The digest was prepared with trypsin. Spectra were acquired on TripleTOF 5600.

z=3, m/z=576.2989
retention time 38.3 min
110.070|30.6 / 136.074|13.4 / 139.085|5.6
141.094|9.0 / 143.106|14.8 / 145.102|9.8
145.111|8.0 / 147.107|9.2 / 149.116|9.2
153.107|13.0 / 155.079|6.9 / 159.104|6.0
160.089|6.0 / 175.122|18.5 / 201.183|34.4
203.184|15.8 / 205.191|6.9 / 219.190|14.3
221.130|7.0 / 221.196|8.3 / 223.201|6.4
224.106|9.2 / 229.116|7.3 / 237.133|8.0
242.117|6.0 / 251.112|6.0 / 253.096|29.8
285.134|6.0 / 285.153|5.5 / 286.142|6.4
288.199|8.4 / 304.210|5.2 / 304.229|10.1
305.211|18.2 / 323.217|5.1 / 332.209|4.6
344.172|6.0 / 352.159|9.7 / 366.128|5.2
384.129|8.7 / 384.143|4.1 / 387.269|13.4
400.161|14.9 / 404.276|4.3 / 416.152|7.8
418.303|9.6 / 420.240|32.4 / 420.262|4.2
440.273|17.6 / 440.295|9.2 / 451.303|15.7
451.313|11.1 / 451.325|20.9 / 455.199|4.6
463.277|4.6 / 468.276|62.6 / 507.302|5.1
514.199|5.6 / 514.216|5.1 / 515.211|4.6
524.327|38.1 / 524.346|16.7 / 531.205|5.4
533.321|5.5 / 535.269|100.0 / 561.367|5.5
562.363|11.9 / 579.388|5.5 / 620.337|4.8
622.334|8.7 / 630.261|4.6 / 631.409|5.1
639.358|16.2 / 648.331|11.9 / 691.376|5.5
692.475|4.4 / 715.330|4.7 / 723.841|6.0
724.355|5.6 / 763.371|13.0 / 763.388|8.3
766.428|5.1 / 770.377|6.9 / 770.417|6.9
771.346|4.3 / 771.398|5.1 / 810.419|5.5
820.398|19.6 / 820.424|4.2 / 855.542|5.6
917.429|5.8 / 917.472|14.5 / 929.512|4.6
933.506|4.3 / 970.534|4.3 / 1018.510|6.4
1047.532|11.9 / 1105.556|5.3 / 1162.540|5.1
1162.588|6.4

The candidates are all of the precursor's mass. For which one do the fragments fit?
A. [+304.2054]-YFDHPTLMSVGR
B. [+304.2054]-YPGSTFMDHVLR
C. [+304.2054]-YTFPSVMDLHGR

Option B: [+304.2054]-YPGSTFMDHVLR.

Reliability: 0.99
Ions assigned: {"110.070": "imm. H", "136.074": "imm. Y", "175.122": "y1", "288.199": "y2", "305.211": "tag ion", "352.159": "int(DHV)", "387.269": "y3", "440.273": "a1", "468.276": "b1", "507.302": "y4-NH3", "524.327": "y4", "531.205": "int(FMDH)", "622.334": "y5-NH3", "639.358": "y5", "691.376": "b4-H2O", "810.419": "b5", "917.472": "y7", "1018.510": "y8", "1105.556": "y9", "1162.588": "y10"}